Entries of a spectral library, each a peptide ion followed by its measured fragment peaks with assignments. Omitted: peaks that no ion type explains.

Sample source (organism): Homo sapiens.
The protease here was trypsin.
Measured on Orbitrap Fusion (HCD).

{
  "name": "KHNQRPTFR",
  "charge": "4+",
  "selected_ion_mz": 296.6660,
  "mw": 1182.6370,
  "x": [125.0716, 133.5849, 158.0930, 175.1198, 190.6067, 249.1360, 260.6493, 292.4120, 292.6621, 322.1889, 324.1733, 338.7003, 352.5233, 394.2157, 402.7290, 405.2266, 423.2371, 451.2372, 459.7515, 520.2897],
  "I": [47.6, 10.9, 17.5, 74.2, 12.2, 67.8, 16.3, 16.3, 14.8, 100.0, 19.0, 26.9, 15.4, 26.3, 25.8, 13.0, 34.5, 14.2, 30.2, 36.3],
  "ann": ["b2-NH3(2+)", "b2(2+)", "y1-NH3", "y1", "b3(2+)", "b2-NH3", "y4(2+)", "parent-NH3(4+)", "parent-NH3(4+) 13C", "y2", "b5-NH3(2+)", "y5(2+)", "y8(3+)", "y6-NH3(2+)", "y6(2+)", "y3-H2O", "y3", "y7-NH3(2+)", "y7(2+)", "y4"]
}
Confidence: very strong, 99%

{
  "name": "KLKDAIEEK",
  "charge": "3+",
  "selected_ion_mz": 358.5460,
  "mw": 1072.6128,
  "x": [84.0448, 84.0812, 86.0968, 101.1076, 102.0551, 129.1021, 130.0861, 147.1126, 225.1592, 242.1860, 258.1449, 276.1551, 352.8695, 387.1868, 405.1971, 518.2852, 704.3446],
  "I": [7.9, 40.0, 69.0, 2.0, 3.9, 100.0, 12.3, 32.5, 2.9, 16.7, 6.6, 4.4, 5.6, 6.3, 3.2, 1.7, 3.4],
  "ann": ["imm E-H2O", "imm K-NH3", "imm L/I", "a1", "imm E", "y1-H2O", "y1-NH3", "y1", "b2-NH3", "b2", "y2-H2O", "y2", "parent-NH3(3+)", "y3-H2O", "y3", "y4", "y6"]
}
Confidence: very strong, 99%

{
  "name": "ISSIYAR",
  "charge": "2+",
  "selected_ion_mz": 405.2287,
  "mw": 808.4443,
  "x": [60.0450, 86.0968, 112.0871, 136.0755, 158.0924, 173.1282, 175.1188, 183.1127, 201.1230, 229.1305, 246.1556, 270.1450, 392.1930, 409.2183, 522.3036, 609.3345, 678.3557, 696.3673],
  "I": [2.1, 100.0, 1.4, 6.4, 2.0, 13.8, 12.4, 2.5, 6.9, 1.0, 1.8, 2.7, 2.1, 8.0, 3.2, 16.7, 1.6, 18.4],
  "ann": ["imm S", "imm L/I", "imm R-NH3", "imm Y", "y1-NH3", "a2", "y1", "b2-H2O", "b2", "y2-NH3", "y2", "b3-H2O", "y3-NH3", "y3", "y4", "y5", "y6-H2O", "y6"]
}
Confidence: very strong, 99%